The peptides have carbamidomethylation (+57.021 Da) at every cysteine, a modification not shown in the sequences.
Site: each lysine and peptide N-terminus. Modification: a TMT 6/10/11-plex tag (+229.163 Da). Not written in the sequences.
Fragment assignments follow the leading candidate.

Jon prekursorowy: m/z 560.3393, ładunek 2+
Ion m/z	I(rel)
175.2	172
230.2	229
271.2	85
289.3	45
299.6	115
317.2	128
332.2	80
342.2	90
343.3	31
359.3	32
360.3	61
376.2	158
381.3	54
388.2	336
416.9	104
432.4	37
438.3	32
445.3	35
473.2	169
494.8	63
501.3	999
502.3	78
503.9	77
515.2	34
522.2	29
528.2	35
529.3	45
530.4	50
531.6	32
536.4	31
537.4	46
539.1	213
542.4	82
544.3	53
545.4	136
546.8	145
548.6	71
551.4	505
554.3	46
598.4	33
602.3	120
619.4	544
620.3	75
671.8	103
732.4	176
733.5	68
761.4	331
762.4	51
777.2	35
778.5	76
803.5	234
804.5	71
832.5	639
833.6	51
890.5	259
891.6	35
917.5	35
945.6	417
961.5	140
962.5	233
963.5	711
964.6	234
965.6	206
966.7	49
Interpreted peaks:
175.2  y1 +R
359.3  y3 +AL
522.2  y4 +Y
619.4  y5 +P
732.4  y6 +I
803.5  y7 +A
317.2  b1 +S
388.2  b2 +A
501.3  b3 +I
598.4  b4 +P
761.4  b5 +Y
832.5  b6 +A
945.6  b7 +L
271.2  y2-NH3
342.2  y3-NH3
602.3  y5-NH3
289.3  a1
360.3  a2
473.2  a3
917.5  a7
551.4  prec-H2O^2
502.3  b3 M+1
620.3  y5 M+1
733.5  y6 M+1
762.4  b5 M+1
833.6  b6 M+1
Possible peptides:
1. SAIPYALR, probability 99%
Molecular formula: C49[13C]4H87N12[15N]O13; Mass error: -0.9 ppm; Intensity explained: 57%; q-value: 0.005; Protein: Fibrinogen gamma chain (FGG, P02679); Protein positions: 266-273; Species: Homo sapiens; Observed mass: 1118.664 Da; Cleavage: one end was not made by the enzyme; Residues whose order the peaks leave open: none

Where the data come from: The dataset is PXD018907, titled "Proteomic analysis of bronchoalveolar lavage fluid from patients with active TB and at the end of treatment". The sample was taken from Homo sapiens. The sample: material: bronchoalveolar lavage fluid supernatant; mixed groups: active TB pretreatment and end of treatment in one TMT set; extract: albumin and IgG depleted, C18 StageTip fractionated peptides; fraction: fraction 6. Digest: trypsin. Run on Orbitrap Fusion Lumos, fragmented with CID. Fragments were measured at unit resolution, so match them within 0.5 m/z.